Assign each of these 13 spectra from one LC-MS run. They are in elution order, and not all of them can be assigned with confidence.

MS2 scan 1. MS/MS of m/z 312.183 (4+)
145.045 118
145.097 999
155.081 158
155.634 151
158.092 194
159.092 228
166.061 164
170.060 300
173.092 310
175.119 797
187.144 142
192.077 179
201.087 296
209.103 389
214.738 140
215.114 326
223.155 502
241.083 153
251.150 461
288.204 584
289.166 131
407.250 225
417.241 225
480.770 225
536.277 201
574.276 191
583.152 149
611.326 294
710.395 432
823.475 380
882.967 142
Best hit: ITAHLVH(cam)ELR (confidence 75%); something unlisted (confidence 25%)
Peak annotations: y1 175.12; y2 288.20; y3 417.24; y4 611.33; y5 710.40; y6 823.48; y7^2 480.77; y1-NH3 158.09; a2 187.14

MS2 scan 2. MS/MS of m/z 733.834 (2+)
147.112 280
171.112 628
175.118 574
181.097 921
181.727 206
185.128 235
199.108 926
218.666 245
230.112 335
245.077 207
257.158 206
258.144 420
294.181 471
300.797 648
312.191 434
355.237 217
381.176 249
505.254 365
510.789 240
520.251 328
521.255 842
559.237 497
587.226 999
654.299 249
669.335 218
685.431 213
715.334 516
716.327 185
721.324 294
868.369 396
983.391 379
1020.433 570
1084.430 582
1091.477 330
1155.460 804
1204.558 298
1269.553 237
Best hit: PTLATDM(ox)GTMQER (confidence 85%); PTLATDMGTM(ox)QER (confidence 10%)
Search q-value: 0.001
Stretches of unproven order: P1-T2, G8-E12
Peak annotations (top candidate): y1 175.12; y6 721.32; y7 868.37; y8 983.39; y9 1084.43; y10 1155.46; b2 199.11; b3 312.19; y9-CH4SO 1020.43; y10-CH4SO 1091.48; y11-CH4SO 1204.56; b2-H2O 181.10; b3-H2O 294.18; a2 171.11; int LA 185.13

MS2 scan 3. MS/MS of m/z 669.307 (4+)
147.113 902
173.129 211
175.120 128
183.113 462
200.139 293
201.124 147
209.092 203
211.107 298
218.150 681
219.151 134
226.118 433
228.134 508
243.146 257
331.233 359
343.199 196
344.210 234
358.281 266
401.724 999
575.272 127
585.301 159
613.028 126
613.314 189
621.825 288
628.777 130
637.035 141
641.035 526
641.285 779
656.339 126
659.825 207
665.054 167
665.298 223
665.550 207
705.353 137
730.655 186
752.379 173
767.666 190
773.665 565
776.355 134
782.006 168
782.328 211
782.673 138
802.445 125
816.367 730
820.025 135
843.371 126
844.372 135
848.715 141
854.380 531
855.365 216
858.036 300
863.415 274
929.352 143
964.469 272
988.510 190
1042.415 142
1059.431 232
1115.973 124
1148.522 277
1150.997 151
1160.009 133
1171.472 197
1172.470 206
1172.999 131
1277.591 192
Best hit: INKEC(cam)C(cam)H(cam)GDLLEC(cam)ADDRAELAK (confidence 45%); INK(cam)EC(cam)C(cam)HGDLLEC(cam)ADDRAELAK (confidence 25%); something unlisted (confidence 30%)
Peak annotations (top candidate): y1 147.11; y2 218.15; y3 331.23; y6^2 344.21; y7 802.45; y7^2 401.72; y9 988.51; y10 1148.52; y11 1277.59; y13^2 752.38; y18^3 730.66; y19^2 1160.01; y19^3 773.67; y20^3 816.37; y21^3 854.38; y21^4 641.04; b2 228.13; b9 1171.47; b19^3 782.01; b21^3 843.37; y2-NH3 201.12; y19-H2O^2 1151.00; b2-NH3 211.11; a2 200.14; prec-NH3^4 665.05; int NK 243.15; y2 M+1 219.15; y21^4 M+1 641.29; b9 M+1 1172.47

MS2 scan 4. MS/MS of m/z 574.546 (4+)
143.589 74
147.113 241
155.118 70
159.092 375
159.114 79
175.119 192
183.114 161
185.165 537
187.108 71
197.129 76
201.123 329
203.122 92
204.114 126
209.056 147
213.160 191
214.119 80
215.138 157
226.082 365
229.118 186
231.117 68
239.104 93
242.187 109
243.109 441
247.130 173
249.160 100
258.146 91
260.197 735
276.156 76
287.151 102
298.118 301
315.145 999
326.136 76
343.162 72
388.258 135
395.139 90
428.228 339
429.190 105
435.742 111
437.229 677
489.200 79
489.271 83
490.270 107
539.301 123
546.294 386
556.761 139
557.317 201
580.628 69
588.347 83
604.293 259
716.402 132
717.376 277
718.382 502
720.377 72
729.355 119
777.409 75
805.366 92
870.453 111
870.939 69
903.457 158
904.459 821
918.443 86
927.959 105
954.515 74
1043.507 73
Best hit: LVEVN(deam)GENVEKETHQQVVSR (confidence 80%); something unlisted (confidence 20%)
Peak annotations: y1 175.12; y5 588.35; y6 716.40; y8 954.52; y12^2 720.38; y13^2 777.41; y15^3 580.63; y16^2 927.96; b2 213.16; b16^2 918.44; a2 185.17

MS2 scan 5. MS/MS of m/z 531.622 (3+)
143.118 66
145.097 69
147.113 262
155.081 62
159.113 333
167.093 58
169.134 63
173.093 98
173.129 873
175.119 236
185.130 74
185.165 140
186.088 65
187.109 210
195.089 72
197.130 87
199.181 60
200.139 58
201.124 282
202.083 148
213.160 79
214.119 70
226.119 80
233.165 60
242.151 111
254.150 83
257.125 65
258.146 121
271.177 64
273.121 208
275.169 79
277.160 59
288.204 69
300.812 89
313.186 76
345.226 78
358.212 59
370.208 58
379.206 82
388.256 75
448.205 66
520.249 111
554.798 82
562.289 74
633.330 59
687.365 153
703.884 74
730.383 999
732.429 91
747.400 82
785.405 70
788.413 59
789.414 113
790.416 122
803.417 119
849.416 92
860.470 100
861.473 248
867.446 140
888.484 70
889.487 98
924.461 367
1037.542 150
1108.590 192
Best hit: VSGGAIALGHPLGGSGSR (confidence 99%)
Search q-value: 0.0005
Stretches of unproven order: G3-I6, G13-S17
Peak annotations: y1 175.12; y6 520.25; y7 633.33; y8 730.38; y9 867.45; y10 924.46; y11 1037.54; y12 1108.59; y12^2 554.80; y16^2 703.88; y17^2 747.40; b2 187.11; b3-H2O 226.12; a2 159.11; int GGA 186.09; int SGG 202.08; int GAI 242.15; int SGGA 273.12; int GAIA 313.19

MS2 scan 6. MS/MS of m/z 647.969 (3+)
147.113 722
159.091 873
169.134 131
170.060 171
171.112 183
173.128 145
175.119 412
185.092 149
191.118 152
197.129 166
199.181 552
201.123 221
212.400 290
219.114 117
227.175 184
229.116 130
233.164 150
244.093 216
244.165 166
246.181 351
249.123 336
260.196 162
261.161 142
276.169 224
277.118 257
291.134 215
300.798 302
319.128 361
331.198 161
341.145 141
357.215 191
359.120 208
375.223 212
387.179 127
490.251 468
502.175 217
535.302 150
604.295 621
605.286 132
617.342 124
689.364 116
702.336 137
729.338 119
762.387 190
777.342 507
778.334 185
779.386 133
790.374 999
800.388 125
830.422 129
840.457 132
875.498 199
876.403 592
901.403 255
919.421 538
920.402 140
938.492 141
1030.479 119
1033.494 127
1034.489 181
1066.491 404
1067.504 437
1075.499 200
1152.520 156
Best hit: FKNEEEVFEWNN(deam)EVK (confidence 95%)
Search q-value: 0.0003
Stretches of unproven order: F1-K2, N3-E6
Peak annotations: y1 147.11; y2 246.18; y3 375.22; y4 490.25; y5 604.30; y6 790.37; y7 919.42; y8 1066.49; b2 276.17; b6 777.34; b7 876.40; b9 1152.52; y3-H2O 357.22; y6-NH3^2 387.18; y7-H2O 901.40; int EV-CO 201.12; int EV 229.12; int NE 244.09; int FE-CO 249.12; int FE 277.12; int NN(deam)E 359.12; int NEEE 502.18; immonium W 159.09

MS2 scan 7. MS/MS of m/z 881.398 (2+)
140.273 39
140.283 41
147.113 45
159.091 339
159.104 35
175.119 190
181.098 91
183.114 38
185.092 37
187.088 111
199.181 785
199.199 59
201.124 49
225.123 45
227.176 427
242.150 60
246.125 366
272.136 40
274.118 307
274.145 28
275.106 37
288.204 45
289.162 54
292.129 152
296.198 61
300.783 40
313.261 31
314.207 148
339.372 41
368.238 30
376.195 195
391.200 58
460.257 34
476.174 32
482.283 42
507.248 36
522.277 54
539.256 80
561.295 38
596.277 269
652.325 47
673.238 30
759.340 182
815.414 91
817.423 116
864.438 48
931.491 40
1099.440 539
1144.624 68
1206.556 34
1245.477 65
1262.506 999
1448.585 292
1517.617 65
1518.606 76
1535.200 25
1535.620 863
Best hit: LISWYD(-h2o)NEYGYSNR (confidence 65%); LISWYDNE(-h2o)YGYSNR (confidence 20%)
Peak annotations (top candidate): y1 175.12; y2 289.16; y3 376.20; y4 539.26; y5 596.28; y6 759.34; y9 1099.44; y10 1262.51; y11 1448.59; y12 1535.62; b2 227.18; b3 314.21; y2-NH3 272.14; y10-NH3 1245.48; y12-H2O 1517.62; y12-NH3 1518.61; b3-H2O 296.20; b4-H2O 482.28; a2 199.18; int IS-H2O 183.11; int IS 201.12; int SW-CO 246.13; int SW 274.12; immonium W 159.09

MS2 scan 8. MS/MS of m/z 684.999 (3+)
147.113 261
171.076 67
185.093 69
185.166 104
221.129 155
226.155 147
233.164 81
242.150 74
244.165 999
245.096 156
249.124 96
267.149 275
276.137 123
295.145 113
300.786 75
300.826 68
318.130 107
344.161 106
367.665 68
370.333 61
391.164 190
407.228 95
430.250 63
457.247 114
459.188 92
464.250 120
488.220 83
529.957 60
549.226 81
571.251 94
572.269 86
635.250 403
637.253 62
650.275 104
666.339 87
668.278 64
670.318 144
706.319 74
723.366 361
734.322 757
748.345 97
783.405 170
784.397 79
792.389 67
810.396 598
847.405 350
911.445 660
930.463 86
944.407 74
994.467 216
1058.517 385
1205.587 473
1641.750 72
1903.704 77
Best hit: EEDGFRLFFTSVPGGHEK selected as M+1 (confidence 90%)
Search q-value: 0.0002
Stretches of unproven order: E1-R6, V12-E17
Peak annotations: y1 147.11; y7 723.37; y8 810.40; y9 911.45; y10 1058.52; y11 1205.59; b6 734.32; b6^2 367.67; b7 847.41; b8 994.47; y8-H2O 792.39; b12-NH3^2 706.32; int FT-CO 221.13; int FT 249.12; int FF-CO 267.15; int FF 295.15

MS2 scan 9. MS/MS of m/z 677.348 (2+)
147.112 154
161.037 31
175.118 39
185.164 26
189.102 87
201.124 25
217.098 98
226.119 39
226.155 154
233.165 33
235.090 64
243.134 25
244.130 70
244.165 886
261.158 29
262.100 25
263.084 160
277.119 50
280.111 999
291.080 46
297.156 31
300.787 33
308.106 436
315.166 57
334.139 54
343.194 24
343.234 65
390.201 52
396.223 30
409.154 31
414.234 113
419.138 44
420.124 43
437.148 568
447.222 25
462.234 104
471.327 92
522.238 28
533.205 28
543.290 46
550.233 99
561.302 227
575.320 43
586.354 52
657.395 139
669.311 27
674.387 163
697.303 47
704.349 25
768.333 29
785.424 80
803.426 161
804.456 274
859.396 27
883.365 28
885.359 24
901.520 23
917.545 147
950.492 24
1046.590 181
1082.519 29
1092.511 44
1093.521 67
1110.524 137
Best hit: C(cam)FELFADKVPK (confidence 99%)
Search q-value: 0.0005
Stretches of unproven order: C1-F2
Peak annotations: y1 147.11; y2 244.17; y3 343.23; y4 471.33; y5 586.35; y6 657.40; y7 804.46; y8 917.55; y9 1046.59; b2 308.11; b3 437.15; b4 550.23; b5 697.30; b6 768.33; b7 883.37; b9 1110.52; y2-H2O 226.16; b3-H2O 419.14; b9-H2O 1092.51; a2 280.11; a3 409.15; a4 522.24; a5 669.31; int LF-CO 233.17; int EL 243.13; int DK 244.13; int LF 261.16; int FE 277.12; int ADK 315.17; int FAD 334.14; int FEL 390.20; int ADKV 414.23; int LFAD 447.22; int FADK 462.23

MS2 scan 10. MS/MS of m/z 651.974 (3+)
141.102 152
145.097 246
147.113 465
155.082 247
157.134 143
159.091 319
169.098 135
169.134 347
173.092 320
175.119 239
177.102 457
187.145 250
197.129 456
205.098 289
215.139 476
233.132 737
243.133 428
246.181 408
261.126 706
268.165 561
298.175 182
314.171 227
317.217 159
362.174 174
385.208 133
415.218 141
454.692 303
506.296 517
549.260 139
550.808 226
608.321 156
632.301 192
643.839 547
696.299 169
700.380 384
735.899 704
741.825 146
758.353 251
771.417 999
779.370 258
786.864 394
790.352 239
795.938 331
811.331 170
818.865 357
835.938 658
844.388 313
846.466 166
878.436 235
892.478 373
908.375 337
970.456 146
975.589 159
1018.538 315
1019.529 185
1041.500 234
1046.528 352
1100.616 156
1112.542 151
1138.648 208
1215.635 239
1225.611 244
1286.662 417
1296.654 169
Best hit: GFIGPGIDVPAPDM(ox)STGER + a sodium ion in place of a proton (+21.982 Da) (site open) (confidence 90%)
Peak annotations: y1 175.12; y5 549.26; y6 696.30; y7 811.33; y8 908.38; y8^2 454.69; y14^2 741.83; y15^2 790.35; y16^2 818.87; b2 205.10; b8 779.37; b9 878.44; b11 1046.53; y6-CH4SO 632.30; y15-CH4SO^2 758.35; y16-CH4SO^2 786.86; a2 177.10; a11 1018.54

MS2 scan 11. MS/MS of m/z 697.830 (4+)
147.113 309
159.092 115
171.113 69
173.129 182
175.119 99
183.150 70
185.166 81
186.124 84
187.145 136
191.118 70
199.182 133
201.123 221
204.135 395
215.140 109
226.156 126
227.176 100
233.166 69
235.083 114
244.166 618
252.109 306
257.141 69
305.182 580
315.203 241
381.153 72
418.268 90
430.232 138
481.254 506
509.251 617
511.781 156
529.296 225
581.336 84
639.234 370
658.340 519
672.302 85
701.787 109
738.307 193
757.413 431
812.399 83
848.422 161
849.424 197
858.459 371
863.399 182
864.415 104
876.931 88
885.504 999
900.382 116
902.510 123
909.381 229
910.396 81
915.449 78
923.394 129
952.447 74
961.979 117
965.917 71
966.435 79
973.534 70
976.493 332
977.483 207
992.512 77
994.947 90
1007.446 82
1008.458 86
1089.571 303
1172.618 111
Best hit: NHEEEVQGLEAQIASSGLTVEVDAPK + a calcium ion in place of two protons (+37.947 Da) (site open) (confidence 90%)
Peak annotations: y1 147.11; y2 244.17; y3 315.20; y4 430.23; y5 529.30; y6 658.34; y7 757.41; y8 858.46; y17^2 876.93; y19^2 961.98; b2 252.11; b3 381.15; b5 639.23; b6 738.31; b8 923.39; b12^2 701.79; b17^2 909.38; b18^2 965.92; y2-H2O 226.16; b2-NH3 235.08; b17-H2O^2 900.38; b19-H2O^2 1007.45

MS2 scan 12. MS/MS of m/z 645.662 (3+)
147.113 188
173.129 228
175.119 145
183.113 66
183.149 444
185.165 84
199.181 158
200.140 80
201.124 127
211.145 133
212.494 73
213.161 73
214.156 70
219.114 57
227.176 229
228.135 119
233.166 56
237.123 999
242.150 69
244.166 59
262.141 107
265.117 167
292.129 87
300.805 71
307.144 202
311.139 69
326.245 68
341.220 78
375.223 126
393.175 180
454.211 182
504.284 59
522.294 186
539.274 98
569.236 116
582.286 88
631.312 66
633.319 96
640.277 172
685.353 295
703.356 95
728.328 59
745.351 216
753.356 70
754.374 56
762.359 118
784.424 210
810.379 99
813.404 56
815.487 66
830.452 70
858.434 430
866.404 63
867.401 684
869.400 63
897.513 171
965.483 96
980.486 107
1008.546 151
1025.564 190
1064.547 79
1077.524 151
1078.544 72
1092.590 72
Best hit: NLD(-h2o)KEYLPIGGLADFC(cam)K (confidence 65%); NLDKE(-h2o)YLPIGGLADFC(cam)K (confidence 20%)
Peak annotations (top candidate): y1 147.11; y2 307.14; y3 454.21; y4 569.24; y5 640.28; y6 753.36; y7 810.38; y8 867.40; y9 980.49; y10^2 539.27; b2 228.14; b5 582.29; b6 745.35; b7 858.43; b6-NH3 728.33; a2 200.14; int GLA 242.15; int IGGL 341.22

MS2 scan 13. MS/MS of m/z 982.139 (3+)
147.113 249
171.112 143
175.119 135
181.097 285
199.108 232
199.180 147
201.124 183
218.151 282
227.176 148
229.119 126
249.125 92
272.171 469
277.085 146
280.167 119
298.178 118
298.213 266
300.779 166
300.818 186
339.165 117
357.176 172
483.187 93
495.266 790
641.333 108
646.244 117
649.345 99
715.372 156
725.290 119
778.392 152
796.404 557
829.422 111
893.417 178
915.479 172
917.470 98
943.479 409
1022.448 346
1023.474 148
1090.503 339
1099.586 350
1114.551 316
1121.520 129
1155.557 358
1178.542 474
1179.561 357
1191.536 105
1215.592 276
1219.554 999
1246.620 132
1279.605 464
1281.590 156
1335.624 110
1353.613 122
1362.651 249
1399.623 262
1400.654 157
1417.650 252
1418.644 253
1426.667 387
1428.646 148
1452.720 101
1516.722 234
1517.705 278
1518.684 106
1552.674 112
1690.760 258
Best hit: Q(deam)VQRPGFFMEPTVFTGVEDHM(ox)YLAK (confidence 90%)
Stretches of unproven order: Q1-V2, R4-V13, V17-E18, M21-L23
Peak annotations: y1 147.11; y2 218.15; y5 641.33; y6 778.39; y7 893.42; y9 1121.52; y10 1178.54; y11 1279.61; y12 1426.67; b2 229.12; b3 357.18; y7-CH4SO 829.42; y10-CH4SO 1114.55; y11-CH4SO 1215.59; b3-H2O 339.17; b4-H2O 495.27; b6-H2O 649.35; b7-H2O 796.40; b8-H2O 943.48; a2 201.12; int PTV-H2O 280.17; int PTV 298.18

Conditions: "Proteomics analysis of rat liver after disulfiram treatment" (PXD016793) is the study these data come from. The sample was sourced from Rattus norvegicus. The sample: strain: Sprague-Dawley; material: liver; treatment: disulfiram; dose: 100 mg/kg body weight; medium: standard diet; time: 12 weeks. Proteolytic enzyme: trypsin. Instrument = Q Exactive; fragmentation = HCD.